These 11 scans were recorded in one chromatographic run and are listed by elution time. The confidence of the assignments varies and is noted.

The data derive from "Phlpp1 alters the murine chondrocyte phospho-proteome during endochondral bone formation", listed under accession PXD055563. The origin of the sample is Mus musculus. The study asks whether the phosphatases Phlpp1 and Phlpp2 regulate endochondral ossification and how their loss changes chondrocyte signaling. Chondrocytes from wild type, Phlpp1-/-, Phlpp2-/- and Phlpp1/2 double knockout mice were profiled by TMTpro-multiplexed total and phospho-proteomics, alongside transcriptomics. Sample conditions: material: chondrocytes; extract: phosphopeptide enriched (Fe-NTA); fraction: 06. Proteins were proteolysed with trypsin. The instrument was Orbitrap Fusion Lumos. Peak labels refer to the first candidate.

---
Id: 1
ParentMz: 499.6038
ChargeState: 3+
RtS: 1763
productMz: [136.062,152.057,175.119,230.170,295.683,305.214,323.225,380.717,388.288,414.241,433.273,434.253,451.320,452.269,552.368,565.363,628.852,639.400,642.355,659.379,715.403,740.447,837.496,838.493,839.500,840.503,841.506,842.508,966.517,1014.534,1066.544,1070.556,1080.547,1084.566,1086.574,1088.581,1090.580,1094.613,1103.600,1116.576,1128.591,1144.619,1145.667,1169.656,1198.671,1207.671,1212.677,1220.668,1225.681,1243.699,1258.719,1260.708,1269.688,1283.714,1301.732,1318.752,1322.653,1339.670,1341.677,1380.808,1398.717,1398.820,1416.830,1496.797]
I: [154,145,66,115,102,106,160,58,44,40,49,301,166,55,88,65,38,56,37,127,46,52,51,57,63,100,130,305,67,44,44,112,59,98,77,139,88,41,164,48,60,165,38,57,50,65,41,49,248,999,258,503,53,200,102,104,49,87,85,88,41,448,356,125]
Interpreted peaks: b2++ at 295.683, cleaved tag at 305.214, b4-H3PO4++ at 380.717, b1 at 434.253, y1 at 451.320, y2 at 552.368, y3 at 639.400, b3-H3PO4 at 659.379, y4 at 740.447, precursor at 1496.797
Call: [TMTpro]-ERS[Phospho]TSTK[TMTpro] [85%]
Calculated mass: 1495.7893 Da
Precursor mass error: +0.2 ppm
Backbone bonds with an ion: 6 of 6

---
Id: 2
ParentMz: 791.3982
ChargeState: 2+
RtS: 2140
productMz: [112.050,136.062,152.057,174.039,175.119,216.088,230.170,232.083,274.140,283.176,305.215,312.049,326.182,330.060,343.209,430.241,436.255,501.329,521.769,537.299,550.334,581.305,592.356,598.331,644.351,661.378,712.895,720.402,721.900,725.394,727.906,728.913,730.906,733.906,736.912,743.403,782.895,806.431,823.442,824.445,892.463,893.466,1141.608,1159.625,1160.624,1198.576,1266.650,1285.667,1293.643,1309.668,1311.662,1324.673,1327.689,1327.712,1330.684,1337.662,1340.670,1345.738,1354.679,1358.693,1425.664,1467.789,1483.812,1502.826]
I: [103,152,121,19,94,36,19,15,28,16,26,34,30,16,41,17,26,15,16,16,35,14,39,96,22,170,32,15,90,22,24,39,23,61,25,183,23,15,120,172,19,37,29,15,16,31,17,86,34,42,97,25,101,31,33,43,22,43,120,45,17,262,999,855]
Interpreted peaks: y1 at 175.119, cleaved tag at 305.215, y3-NH3 at 326.182, y3 at 343.209, y4 at 430.241, b1 at 436.255, y6-NH3 at 581.305, b2 at 592.356, y6 at 598.331, b3-H3PO4 at 661.378, y8 at 823.442, y9-H3PO4 at 892.463, b8-H3PO4 at 1141.608
Call: [TMTpro]-MRS[Phospho]PQPASPAR [90%]
Calculated mass: 1580.7819 Da
Precursor mass error: -0.0 ppm
Backbone bonds with an ion: 7 of 10

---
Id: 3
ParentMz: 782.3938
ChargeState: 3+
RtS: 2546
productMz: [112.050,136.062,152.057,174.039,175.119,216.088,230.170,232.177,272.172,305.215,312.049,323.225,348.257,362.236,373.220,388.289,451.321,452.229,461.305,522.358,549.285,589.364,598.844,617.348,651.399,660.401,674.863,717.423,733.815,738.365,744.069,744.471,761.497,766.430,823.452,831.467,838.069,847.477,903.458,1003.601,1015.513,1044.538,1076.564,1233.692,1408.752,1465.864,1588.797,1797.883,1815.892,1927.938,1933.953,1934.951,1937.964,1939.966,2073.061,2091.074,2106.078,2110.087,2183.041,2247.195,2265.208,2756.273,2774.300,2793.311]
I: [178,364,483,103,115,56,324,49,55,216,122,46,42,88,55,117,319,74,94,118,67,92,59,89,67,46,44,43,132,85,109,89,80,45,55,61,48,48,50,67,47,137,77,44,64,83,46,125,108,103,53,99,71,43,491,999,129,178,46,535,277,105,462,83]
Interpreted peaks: cleaved tag at 305.215, y1 at 451.321, b5++ at 598.844, y4 at 766.430
Call: [TMTpro]-K[TMTpro]EQSDESS[Phospho]EGEK[TMTpro] [50%]; [TMTpro]-K[TMTpro]EQSDES[Phospho]SEGEK[TMTpro] [40%]

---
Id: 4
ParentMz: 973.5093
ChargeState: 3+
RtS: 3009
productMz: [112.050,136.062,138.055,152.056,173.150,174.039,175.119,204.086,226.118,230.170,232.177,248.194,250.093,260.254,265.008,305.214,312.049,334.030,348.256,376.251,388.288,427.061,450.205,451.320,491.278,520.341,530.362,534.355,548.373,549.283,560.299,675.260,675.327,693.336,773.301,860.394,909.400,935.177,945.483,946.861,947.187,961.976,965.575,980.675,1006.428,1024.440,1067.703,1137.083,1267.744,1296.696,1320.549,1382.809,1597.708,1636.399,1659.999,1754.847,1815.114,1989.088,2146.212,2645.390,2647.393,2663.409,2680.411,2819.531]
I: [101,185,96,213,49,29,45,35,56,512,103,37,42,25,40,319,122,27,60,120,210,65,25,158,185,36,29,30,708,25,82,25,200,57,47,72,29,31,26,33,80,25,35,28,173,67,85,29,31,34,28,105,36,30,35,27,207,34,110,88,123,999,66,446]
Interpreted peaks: cleaved tag at 305.214, a1 at 348.256, b1 at 376.251, y1 at 451.320, b2 at 491.278, y2-H2O at 530.362, y4++ at 534.355, y2 at 548.373, b3-H3PO4 at 560.299, b4-H3PO4 at 675.327, b4 at 773.301, y9++ at 965.575, y3 at 980.675, b7-H3PO4 at 1006.428, y4 at 1067.703, b13-H3PO4++ at 1137.083, y7 at 1382.809, y8 at 1815.114, y11 at 2146.212
Call: [TMTpro]-ADS[Phospho]DSEDK[TMTpro]GEESK[TMTpro]PK[TMTpro] [95%]
Calculated mass: 2917.5064 Da
Precursor mass error: -0.1 ppm
Backbone bonds with an ion: 10 of 14

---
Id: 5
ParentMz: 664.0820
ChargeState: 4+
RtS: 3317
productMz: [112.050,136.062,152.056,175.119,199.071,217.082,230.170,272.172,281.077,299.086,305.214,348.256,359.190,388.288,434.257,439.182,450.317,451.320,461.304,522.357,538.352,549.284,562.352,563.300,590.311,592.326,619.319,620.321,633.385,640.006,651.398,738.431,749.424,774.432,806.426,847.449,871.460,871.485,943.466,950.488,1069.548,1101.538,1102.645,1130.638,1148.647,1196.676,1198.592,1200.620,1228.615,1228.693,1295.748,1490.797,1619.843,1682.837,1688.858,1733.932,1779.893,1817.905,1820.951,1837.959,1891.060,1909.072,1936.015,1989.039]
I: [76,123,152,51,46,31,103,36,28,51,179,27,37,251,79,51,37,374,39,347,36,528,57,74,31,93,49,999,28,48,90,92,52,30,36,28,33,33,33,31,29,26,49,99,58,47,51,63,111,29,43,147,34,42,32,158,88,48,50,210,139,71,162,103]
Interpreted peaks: int(ES-H2O) at 199.071, int(ES) at 217.082, cleaved tag at 305.214, b1 at 434.257, int(PPED) at 439.182, y1 at 451.320, y2 at 522.357, b2 at 549.284, int(K[TMTpro]E) at 562.352, a3 at 592.326, b3 at 620.321, y3-H2O at 633.385, y3 at 651.398, y4 at 738.431, y8-H3PO4++ at 749.424, int(PEDK[TMTpro]) at 774.432, int(EDK[TMTpro]E) at 806.426, y10-H3PO4++ at 871.460, int(PPEDK[TMTpro]) at 871.485, b6 at 943.466, b8 at 1490.797, b9 at 1619.843, b10-H3PO4 at 1688.858, b11-H3PO4 at 1817.905, y12-H3PO4 at 1936.015
Call: [TMTpro]-EDAPPEDK[TMTpro]ES[Phospho]ESEAK[TMTpro] [98%]
Calculated mass: 2652.2989 Da
Precursor mass error: -0.0 ppm
Backbone bonds with an ion: 10 of 14

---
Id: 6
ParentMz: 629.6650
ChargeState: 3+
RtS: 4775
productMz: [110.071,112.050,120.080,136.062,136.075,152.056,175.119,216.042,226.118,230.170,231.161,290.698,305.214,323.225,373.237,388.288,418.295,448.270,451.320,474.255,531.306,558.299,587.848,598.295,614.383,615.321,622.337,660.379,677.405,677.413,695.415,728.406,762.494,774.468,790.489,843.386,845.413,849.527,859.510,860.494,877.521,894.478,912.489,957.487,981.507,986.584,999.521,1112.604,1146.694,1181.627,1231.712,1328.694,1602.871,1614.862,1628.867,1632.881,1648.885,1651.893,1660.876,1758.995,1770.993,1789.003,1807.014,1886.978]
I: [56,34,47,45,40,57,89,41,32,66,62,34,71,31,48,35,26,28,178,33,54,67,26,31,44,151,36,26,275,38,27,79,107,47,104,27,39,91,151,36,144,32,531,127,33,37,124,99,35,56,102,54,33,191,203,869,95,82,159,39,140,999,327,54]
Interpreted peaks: imm(F) at 120.080, y1 at 175.119, b1++ at 231.161, cleaved tag at 305.214, b7-H3PO4++ at 531.306, y5 at 558.299, b8-H3PO4++ at 587.848, y6-NH3 at 598.295, y6 at 615.321, b3-H3PO4 at 677.405, y7 at 728.406, b4-H3PO4 at 790.489, b5-H3PO4 at 877.521, y9-H2O at 894.478, y9 at 912.489, b5-H2O at 957.487, y10-H2O at 981.507, y10 at 999.521, y11 at 1112.604, y12-H3PO4 at 1181.627, b9-H3PO4 at 1231.712, y13-H3PO4 at 1328.694, precursor at 1886.978
Call: [TMTpro]-RFS[Phospho]LSPSLGPQASR [95%]
Calculated mass: 1885.9736 Da
Precursor mass error: -0.2 ppm
Backbone bonds with an ion: 8 of 13

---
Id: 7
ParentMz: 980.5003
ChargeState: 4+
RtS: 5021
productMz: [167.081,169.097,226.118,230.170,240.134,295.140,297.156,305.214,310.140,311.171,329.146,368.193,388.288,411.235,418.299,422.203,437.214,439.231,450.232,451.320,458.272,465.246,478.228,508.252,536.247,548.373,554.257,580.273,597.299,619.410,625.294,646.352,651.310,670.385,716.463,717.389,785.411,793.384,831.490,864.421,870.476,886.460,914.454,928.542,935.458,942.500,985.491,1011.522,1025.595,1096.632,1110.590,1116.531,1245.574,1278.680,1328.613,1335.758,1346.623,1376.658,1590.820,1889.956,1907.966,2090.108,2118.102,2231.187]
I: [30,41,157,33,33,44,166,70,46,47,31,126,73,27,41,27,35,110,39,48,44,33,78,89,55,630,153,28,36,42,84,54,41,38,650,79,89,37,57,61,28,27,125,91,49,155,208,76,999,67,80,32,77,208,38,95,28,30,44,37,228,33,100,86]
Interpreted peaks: int(QPA) at 297.156, cleaved tag at 305.214, b1 at 418.299, y4 at 458.272, y6 at 646.352, b3 at 670.385, y7 at 717.389, b4 at 785.411, a5 at 886.460, b5 at 914.454, y9 at 942.500, b6 at 985.491, y10-H3PO4 at 1011.522, y11-H3PO4 at 1110.590, b7 at 1116.531, b8 at 1245.574, y13-H3PO4 at 1278.680, b9-H2O at 1328.613, b9 at 1346.623, y13 at 1376.658, y16-H3PO4 at 1590.820, b11-H2O at 1889.956, b11 at 1907.966, a13 at 2090.108, b13 at 2118.102, b14 at 2231.187
Call: [TMTpro]-LHDDEAMETEK[TMTpro]PLLPSQPAVS[Phospho]PQASTPVSR [99%]
Calculated mass: 3917.9731 Da
Precursor mass error: -0.3 ppm
Backbone bonds with an ion: 16 of 29

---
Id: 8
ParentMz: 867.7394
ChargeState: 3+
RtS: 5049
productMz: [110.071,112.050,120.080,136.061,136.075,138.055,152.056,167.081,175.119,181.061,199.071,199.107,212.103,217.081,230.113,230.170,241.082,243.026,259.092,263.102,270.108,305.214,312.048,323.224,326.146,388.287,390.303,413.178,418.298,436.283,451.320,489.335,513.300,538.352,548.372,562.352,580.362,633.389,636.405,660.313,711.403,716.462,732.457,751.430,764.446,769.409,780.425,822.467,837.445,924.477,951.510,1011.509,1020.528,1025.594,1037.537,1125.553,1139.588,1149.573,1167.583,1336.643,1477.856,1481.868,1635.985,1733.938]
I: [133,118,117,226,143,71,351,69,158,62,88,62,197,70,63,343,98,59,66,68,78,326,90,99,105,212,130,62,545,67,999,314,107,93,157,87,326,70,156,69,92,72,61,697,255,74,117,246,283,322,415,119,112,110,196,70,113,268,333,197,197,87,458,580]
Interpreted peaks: imm(F) at 120.080, int(ES-H2O) at 199.071, int(PN) at 212.103, int(ES) at 217.081, int(FD) at 263.102, cleaved tag at 305.214, int(PNN) at 326.146, a1 at 390.303, int(PNNS) at 413.178, b1 at 418.298, y1 at 451.320, b2 at 489.335, y2-H2O at 562.352, y2 at 580.362, b3 at 636.405, y3 at 711.403, b4 at 751.430, y4-H3PO4 at 780.425, b5 at 822.467, y5-H3PO4 at 837.445, y6-H3PO4 at 924.477, b6 at 951.510, y7-H3PO4 at 1011.509, b7-H2O at 1020.528, y8-H3PO4 at 1125.553, a8 at 1139.588, b8-H2O at 1149.573, b8 at 1167.583, y10-H3PO4 at 1336.643
Call: [TMTpro]-IAFDAESEPNNSSGS[Phospho]MEK[TMTpro] [95%]
Calculated mass: 2600.1963 Da
Precursor mass error: +0.0 ppm
Backbone bonds with an ion: 10 of 17

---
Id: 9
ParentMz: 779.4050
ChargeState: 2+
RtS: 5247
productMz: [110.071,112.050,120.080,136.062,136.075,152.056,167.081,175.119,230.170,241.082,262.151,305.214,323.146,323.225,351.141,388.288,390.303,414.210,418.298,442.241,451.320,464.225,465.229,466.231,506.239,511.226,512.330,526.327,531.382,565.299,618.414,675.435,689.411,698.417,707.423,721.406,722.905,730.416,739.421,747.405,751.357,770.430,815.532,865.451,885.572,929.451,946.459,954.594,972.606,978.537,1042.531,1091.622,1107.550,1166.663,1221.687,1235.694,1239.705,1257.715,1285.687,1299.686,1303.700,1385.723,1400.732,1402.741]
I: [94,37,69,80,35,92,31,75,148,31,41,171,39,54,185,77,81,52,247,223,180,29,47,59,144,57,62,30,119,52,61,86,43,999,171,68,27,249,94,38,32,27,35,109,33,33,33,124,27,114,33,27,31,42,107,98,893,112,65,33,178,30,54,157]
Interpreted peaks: y1 at 175.119, y2 at 262.151, cleaved tag at 305.214, a1 at 390.303, b1 at 418.298, y4-CH4SO at 442.241, y9-H3PO4++ at 465.229, y4 at 506.239, b2 at 531.382, b3 at 618.414, b4 at 675.435, precursor-H3PO4++ at 730.416, precursor-CH4SO++ at 747.405, b6 at 885.572, y9-H3PO4 at 929.451, b7-H3PO4 at 954.594, y10-H3PO4 at 1042.531
Call: [TMTpro]-LISGPLS[Phospho]PM[Oxidation]SR [99%]
Calculated mass: 1556.7958 Da
Precursor mass error: -0.2 ppm
Backbone bonds with an ion: 8 of 10

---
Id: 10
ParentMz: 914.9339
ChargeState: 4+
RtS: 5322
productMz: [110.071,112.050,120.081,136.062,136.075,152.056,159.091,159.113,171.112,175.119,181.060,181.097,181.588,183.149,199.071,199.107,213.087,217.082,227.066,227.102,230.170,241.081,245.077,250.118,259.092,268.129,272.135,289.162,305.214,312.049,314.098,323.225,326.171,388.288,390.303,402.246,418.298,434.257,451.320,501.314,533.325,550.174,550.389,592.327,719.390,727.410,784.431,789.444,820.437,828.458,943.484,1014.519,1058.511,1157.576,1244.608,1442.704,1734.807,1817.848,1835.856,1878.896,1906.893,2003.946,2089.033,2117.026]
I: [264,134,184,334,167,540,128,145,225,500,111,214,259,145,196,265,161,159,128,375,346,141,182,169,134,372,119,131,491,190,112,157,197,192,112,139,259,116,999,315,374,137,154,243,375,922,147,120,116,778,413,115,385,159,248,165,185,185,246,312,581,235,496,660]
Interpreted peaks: int(PT-CO) at 171.112, y1 at 175.119, int(PT-H2O) at 181.097, int(SE-H2O) at 199.071, int(PT) at 199.107, int(SE) at 217.082, int(PE) at 227.102, y2-NH3 at 272.135, y2 at 289.162, cleaved tag at 305.214, int(PEV) at 326.171, a1 at 390.303, y3 at 402.246, b1 at 418.298, y4 at 501.314, b2 at 533.325, b4 at 719.390, y6 at 727.410, b5 at 820.437, y7 at 828.458, y8 at 943.484, y9 at 1058.511, y10 at 1157.576, y11 at 1244.608, y13 at 1442.704, b14-H3PO4 at 1734.807, b15-H3PO4 at 1835.856, b16-H3PO4 at 1906.893, b17-H3PO4 at 2003.946, b18-H3PO4 at 2117.026
Call: [TMTpro]-LDGETAS[Phospho]DSESRAETAPLPTSVDDTPEVLNR [55%]; [TMTpro]-LDGETASDS[Phospho]ESRAETAPLPTSVDDTPEVLNR [20%]; [TMTpro]-LDGETASDSES[Phospho]RAETAPLPTSVDDTPEVLNR [10%]; [TMTpro]-LDGET[Phospho]ASDSESRAETAPLPTSVDDTPEVLNR [10%]

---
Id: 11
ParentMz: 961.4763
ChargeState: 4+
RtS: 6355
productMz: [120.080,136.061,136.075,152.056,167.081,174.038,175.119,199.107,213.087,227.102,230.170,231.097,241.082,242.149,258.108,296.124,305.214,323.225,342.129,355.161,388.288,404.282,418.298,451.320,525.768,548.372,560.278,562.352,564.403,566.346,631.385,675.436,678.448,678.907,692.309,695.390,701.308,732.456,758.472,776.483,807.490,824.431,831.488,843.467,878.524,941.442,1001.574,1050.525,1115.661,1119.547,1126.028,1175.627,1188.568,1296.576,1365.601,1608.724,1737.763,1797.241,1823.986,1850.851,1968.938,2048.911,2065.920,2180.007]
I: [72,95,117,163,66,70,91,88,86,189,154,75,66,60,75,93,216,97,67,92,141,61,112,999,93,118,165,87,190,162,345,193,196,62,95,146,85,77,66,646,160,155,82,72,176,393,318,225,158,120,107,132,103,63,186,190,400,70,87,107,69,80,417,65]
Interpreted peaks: cleaved tag at 305.214, int(DPE) at 342.129, int(PQE) at 355.161, y1 at 451.320, y2 at 564.403, b3-H3PO4 at 631.385, y3 at 678.448, b9++ at 692.309, y4 at 807.490, b5-H3PO4 at 843.467, y5 at 878.524, b5 at 941.442, b17++ at 1126.028, b8 at 1296.576, b9-H2O at 1365.601, b11 at 1608.724, b12 at 1737.763, b13 at 1850.851, b15-H3PO4 at 1968.938, b15-H2O at 2048.911, b16 at 2180.007
Call: [TMTpro]-RST[Phospho]PDPEESPQELTDLAQETEVQAENIK[TMTpro] [75%]; [TMTpro]-RS[Phospho]TPDPEESPQELTDLAQETEVQAENIK[TMTpro] [25%]